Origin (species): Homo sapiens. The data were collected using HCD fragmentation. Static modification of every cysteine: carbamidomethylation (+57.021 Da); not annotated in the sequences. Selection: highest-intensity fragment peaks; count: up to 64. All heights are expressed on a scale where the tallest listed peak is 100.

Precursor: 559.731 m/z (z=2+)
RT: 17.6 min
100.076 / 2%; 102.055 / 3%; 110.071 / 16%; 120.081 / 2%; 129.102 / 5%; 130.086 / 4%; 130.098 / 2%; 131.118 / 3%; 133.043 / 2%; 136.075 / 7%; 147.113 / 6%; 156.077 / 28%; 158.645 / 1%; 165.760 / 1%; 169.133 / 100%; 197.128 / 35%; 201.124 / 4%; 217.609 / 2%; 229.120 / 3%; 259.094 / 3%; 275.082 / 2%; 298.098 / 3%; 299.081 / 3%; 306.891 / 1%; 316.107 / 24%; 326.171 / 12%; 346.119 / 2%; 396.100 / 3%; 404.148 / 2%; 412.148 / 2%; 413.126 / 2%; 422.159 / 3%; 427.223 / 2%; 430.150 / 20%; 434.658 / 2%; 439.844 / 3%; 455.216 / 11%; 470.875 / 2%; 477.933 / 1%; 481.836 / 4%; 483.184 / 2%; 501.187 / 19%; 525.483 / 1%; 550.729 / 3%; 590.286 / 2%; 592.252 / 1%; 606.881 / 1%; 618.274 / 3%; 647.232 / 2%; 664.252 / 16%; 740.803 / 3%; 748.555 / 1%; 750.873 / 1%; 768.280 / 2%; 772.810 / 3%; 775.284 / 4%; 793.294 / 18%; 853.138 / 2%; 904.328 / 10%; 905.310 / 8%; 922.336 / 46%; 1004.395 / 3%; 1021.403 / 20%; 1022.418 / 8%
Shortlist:
- PVEEYANCH 0.99
Modified residues: only the fixed ones; Chemical formula: C47H67N13O17S; Theoretical neutral mass: 1117.4499 Da; Explained intensity: 83%; Bond coverage: 8 of 8; Protein: Serotransferrin (TF, P02787); Protein's organism: Homo sapiens; Neutral mass: 1117.447 Da
Ion assignments: 102.06: E immonium | 110.07: H immonium | 133.04: C(cam) immonium | 136.08: Y immonium | 156.08: y_1 | 169.13: a_2 | 197.13: b_2 | 201.12: internal-VE-CO | 229.12: internal-VE | 259.09: internal-EE | 275.08: internal-NC | 298.10: y_2-H2O | 316.11: y_2 | 326.17: b_3 | 346.12: internal-ANC | 413.13: y_3-NH3 | 430.15: y_3 | 455.22: b_4 | 501.19: y_4 | 550.73: precursor-H2O²⁺ | 590.29: a_5 | 618.27: b_5 | 664.25: y_5 | 775.28: y_6-H2O | 793.29: y_6 | 904.33: y_7-H2O | 905.31: y_7-NH3 | 922.34: y_7 | 1021.40: y_8